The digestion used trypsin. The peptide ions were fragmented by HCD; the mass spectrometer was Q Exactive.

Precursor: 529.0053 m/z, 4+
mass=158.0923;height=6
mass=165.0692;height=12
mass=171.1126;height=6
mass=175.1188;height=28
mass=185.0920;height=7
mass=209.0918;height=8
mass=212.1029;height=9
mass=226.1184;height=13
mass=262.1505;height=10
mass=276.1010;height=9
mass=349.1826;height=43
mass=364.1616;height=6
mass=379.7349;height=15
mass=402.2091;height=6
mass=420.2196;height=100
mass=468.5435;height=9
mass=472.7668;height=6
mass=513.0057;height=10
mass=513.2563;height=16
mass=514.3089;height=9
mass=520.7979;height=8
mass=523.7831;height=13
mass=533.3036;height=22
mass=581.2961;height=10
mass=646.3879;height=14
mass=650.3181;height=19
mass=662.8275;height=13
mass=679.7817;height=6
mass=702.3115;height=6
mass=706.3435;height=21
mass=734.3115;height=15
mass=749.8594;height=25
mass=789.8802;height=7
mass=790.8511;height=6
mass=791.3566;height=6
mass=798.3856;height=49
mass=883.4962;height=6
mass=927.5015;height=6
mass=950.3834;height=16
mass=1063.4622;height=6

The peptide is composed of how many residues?
Residues: 18.

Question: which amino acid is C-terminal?
It is arginine (R).

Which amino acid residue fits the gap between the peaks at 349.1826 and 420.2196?
The peaks are 71.0370 apart, matching alanine (A) with residue mass 71.0371.

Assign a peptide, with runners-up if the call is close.
1. M[Oxidation]QNKPSSYDREDLLASSR: almost certain, 99%

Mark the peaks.
* 175.1188 = y1
* 262.1505 = y2
* 349.1826 = y3
* 420.2196 = y4
* 533.3036 = y5
* 646.3879 = y6
* 523.7831 = y9^2
* 581.2961 = y10^2
* 662.8275 = y11^2
* 706.3435 = y12^2
* 749.8594 = y13^2
* 798.3856 = y14^2
* 276.1010 = b2
* 734.3115 = b12^2
* 790.8511 = b13^2
* 158.0923 = y1-17
* 402.2091 = y4-18
* 789.8802 = y14-17^2
* 212.1029 = b2-64
* 513.0057 = precursor-64^4
* 185.0920 = PS internal
* 513.2563 = precursor-64^4+i
* 791.3566 = b13^2+i

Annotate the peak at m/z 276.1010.
m/z 276.1010 is due to b2, that is, the first 2 residues (MQ), charge 1+.

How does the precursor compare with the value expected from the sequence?
Calculation gives m/z 529.0049, hence an error of +0.7 ppm.